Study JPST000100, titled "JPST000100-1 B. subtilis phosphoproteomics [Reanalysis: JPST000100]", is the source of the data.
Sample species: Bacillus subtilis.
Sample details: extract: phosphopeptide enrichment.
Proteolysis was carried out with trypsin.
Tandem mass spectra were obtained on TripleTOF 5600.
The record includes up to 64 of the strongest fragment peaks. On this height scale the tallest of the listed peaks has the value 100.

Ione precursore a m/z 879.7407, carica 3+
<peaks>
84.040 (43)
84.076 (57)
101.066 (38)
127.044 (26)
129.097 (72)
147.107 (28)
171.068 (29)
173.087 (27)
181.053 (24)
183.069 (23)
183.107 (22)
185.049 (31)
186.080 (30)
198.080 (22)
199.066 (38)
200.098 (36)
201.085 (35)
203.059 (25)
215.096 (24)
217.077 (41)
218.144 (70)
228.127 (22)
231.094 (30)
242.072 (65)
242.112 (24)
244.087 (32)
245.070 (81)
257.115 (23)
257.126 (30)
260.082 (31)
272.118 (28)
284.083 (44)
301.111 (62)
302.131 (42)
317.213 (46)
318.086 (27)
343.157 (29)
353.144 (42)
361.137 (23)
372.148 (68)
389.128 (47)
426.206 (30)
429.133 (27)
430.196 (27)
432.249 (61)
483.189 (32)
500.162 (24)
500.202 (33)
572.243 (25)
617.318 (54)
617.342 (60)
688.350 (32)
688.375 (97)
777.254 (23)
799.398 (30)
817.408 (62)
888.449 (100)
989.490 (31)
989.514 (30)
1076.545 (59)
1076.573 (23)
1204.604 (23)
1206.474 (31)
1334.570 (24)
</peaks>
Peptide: GSDESDDAKTEAQVQSTAEAGQDVAK (prob. 0.90)
Modifications: none
Chemical formula: C104H169N31O49
Calculated mass: 2636.1685 Da
Share of listed intensity explained: 29%
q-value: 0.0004
Source protein: Dihydrolipoyllysine-residue acetyltransferase component of pyruvate dehydrogenase complex (pdhC, P21883)
Location: 88-113
Protein's organism: Bacillus subtilis
Measured neutral mass: 2636.200 Da
Order not fixed by the main ion series: G1-E4, S5-A8, K9-A12, Q13-V14, Q15-S16, G21-Q22, V24-K26
Ion assignments: 101.066 (y2-NH3²⁺); 257.126 (internal AGQ); 317.213 (y3); 361.137 (a4); 372.148 (internal AGQD); 389.128 (b4); 430.196 (internal DDAK); 432.249 (y4); 617.318 (y6); 688.350 (y7); 777.254 (b8); 799.398 (y8-H2O); 817.408 (y8); 888.449 (y9); 989.490 (y10); 1204.604 (y12); 1206.474 (b12)